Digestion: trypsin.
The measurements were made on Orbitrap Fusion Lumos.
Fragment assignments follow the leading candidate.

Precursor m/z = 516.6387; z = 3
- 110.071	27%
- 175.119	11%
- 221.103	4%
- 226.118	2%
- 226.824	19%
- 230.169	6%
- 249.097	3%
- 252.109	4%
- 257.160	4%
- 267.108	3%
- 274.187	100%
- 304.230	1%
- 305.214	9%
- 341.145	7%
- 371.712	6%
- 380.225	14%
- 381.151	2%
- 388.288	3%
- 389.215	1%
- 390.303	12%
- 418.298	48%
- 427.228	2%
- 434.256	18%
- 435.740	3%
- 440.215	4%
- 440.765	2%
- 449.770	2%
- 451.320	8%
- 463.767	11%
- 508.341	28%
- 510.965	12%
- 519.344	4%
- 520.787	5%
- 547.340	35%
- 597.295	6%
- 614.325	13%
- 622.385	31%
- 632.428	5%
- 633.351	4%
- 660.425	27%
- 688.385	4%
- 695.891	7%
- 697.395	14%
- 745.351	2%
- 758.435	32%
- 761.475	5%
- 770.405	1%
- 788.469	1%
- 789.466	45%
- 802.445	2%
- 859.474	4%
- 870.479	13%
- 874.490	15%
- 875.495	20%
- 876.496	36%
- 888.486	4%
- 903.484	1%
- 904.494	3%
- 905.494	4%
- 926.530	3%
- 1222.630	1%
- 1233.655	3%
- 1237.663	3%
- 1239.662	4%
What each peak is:
y1 451.320
y2 508.341
y3 622.385
y4 2+ 380.225
y5 888.486
b1 434.256
b2 547.340
b3 660.425
b4 789.466
b5 926.530
b5 2+ 463.767
b6 2+ 520.787
y4-NH3 2+ 371.712
y5-H2O 870.479
y5-H2O 2+ 435.740
a2 519.344
a3 632.428
a4 761.475
precursor-NH3 3+ 510.965
int. EH-H2O 249.097
int. HN 252.109
int. EH 267.108
int. EHN 381.151
imm H 110.071
tag ion 305.214
Ranking:
* [TMTpro]-ELIEHNGK[TMTpro] (99%)
PTMs: a TMTpro tag on the N-terminus and a TMTpro tag on K8
Precursor mass error: -1.4 ppm
Share of listed intensity explained: 44%
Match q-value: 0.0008
Observed mass: 1546.894 Da
Residues whose order the peaks leave open: none